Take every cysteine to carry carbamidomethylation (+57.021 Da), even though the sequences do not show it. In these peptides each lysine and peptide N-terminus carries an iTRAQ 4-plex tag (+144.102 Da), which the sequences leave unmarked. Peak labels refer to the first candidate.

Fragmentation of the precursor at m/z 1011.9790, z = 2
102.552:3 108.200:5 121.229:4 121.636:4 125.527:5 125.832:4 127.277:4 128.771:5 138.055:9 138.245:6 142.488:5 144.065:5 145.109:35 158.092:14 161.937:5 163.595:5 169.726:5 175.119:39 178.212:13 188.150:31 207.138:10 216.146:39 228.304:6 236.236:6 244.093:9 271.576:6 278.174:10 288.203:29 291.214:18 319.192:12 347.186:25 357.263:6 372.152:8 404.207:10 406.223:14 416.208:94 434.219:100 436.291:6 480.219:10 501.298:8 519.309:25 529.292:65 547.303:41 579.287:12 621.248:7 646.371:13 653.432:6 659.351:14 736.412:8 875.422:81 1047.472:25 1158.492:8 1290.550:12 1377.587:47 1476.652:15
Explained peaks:
mz,ion
145.109,cleaved tag
158.092,y1-NH3+
175.119,y1+
188.150,a1+
216.146,b1+
244.093,NE internal
288.203,y2+
319.192,a2+
347.186,b2+
372.152,EQN internal
406.223,a3+
416.208,b3-H2O+
434.219,b3+
519.309,a4+
529.292,b4-H2O+
547.303,b4+
646.371,b5+
659.351,y5+
875.422,y7+
1047.472,y9+
1158.492,y10-H2O+
1290.550,y11+
1377.587,y12+
1476.652,y13+
First choice: AMSLVSNEGDSEQNEIR
Confidence in the match: secure
Not ruled out: none
Modifications: only the fixed ones
Molecular formula: C78[13C]3H135N24[15N]O33S
Precursor error: -0.6 ppm
Share of listed intensity explained: 79%
Cleavages seen: 11 of 16
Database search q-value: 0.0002
From protein: Inositol 1,4,5-trisphosphate-gated calcium channel ITPR2 (Itpr2, Q9Z329)
Species: Mus musculus
Order not fixed by the main ion series: N7-E8, G9-D10, S11-E12, Q13-E15

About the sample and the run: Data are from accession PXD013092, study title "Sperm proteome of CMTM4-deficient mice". The origin of the sample is Mus musculus. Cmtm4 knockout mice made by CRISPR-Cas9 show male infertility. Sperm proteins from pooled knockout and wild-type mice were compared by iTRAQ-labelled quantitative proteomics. Sample conditions: material: sperm; itraq mix: Cmtm4 knockout and wild type. Proteins were digested with trypsin. Tandem mass spectra were obtained on Q Exactive.